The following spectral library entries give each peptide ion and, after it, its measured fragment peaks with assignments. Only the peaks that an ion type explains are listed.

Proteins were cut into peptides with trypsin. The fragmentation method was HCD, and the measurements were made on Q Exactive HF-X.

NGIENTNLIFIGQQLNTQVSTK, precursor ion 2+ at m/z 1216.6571
```text
172.074 → 10.09 = b2
285.159 → 20.86 = b3
335.196 → 37.11 = y3
434.268 → 13.38 = y4
443.229 → 7.89 = int. NTNL
562.328 → 9.47 = y5
612.269 → 11.79 = b6-17
629.295 → 9.03 = b6
663.375 → 13.90 = y6
726.310 → 11.83 = b7-17
777.423 → 21.80 = y7
838.423 → 8.06 = b8-18
839.402 → 28.20 = b8-17
856.429 → 28.32 = b8
890.506 → 16.33 = y8
952.487 → 20.56 = b9-17
969.511 → 13.96 = b9
1018.563 → 13.33 = y9
1099.559 → 10.96 = b10-17
1116.583 → 10.41 = b10
1146.622 → 9.28 = y10
1203.648 → 100.00 = y11
1316.731 → 35.30 = y12
1463.804 → 72.36 = y13
1576.893 → 26.88 = y14
```
How sure: 0.99

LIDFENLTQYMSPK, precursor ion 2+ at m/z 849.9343
```text
120.082 → 9.56 = immonium F
129.104 → 4.42 = y1-18
136.077 → 8.45 = immonium Y
147.115 → 7.88 = y1
199.183 → 100.00 = a2
226.158 → 4.26 = y2-18
227.178 → 34.55 = b2
229.121 → 4.07 = int. ID
235.110 → 12.10 = int. DF-28
244.168 → 23.14 = y2
263.105 → 8.07 = int. DF
277.122 → 3.76 = int. FE
331.202 → 29.49 = y3
342.206 → 33.74 = b3
462.241 → 8.01 = y4
505.236 → 6.47 = int. IDFE
625.309 → 14.60 = y5
753.369 → 9.91 = y6
854.417 → 30.00 = y7
967.506 → 11.95 = y8
1081.547 → 22.09 = y9
1210.589 → 13.72 = y10
1357.666 → 9.30 = y11
1455.669 → 4.53 = y12-17
1472.692 → 24.38 = y12
```
How sure: 0.99

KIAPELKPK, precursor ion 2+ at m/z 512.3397
```text
129.104 → 100.00 = y1-18
130.089 → 12.57 = y1-17
147.115 → 17.11 = y1
226.159 → 10.43 = y2-18
242.190 → 14.42 = b2
244.168 → 27.27 = y2
313.226 → 7.57 = b3
340.191 → 9.00 = int. PEL
468.289 → 10.60 = int. PELK
503.820 → 9.34 = precursor-17^2+
539.325 → 8.86 = b5
711.447 → 20.10 = y6
782.490 → 33.76 = y7
895.567 → 13.51 = y8
```
How sure: 0.99

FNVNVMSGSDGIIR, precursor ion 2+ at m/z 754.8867
```text
120.082 → 60.84 = immonium F
175.121 → 10.90 = y1
186.126 → 9.79 = int. NV-28
214.121 → 23.82 = int. NV
234.127 → 6.84 = a2
245.095 → 10.96 = b2-17
262.122 → 95.02 = b2
313.190 → 6.80 = int. VNV
328.166 → 4.86 = int. NVN
361.191 → 20.64 = b3
458.209 → 11.37 = b4-17
458.314 → 24.84 = y4
475.236 → 18.32 = b4
546.310 → 5.14 = a5
557.278 → 9.53 = b5-17
574.304 → 14.25 = b5
660.378 → 5.57 = y6
717.397 → 25.29 = y7
804.430 → 54.64 = y8
935.473 → 100.00 = y9
1034.543 → 28.00 = y10
1148.586 → 43.51 = y11
1247.653 → 14.65 = y12
```
How sure: 0.99

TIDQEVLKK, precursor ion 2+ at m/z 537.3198
```text
101.073 → 7.85 = immonium Q
129.104 → 27.29 = y1-18
130.088 → 9.13 = y1-17
147.115 → 18.86 = y1
187.147 → 100.00 = a2
215.142 → 18.26 = b2
275.211 → 8.25 = y2
373.139 → 6.40 = int. DQE
430.253 → 6.32 = y7^2+
472.213 → 8.20 = int. DQEV
744.469 → 7.85 = y6
859.499 → 56.45 = y7
```
How sure: 0.99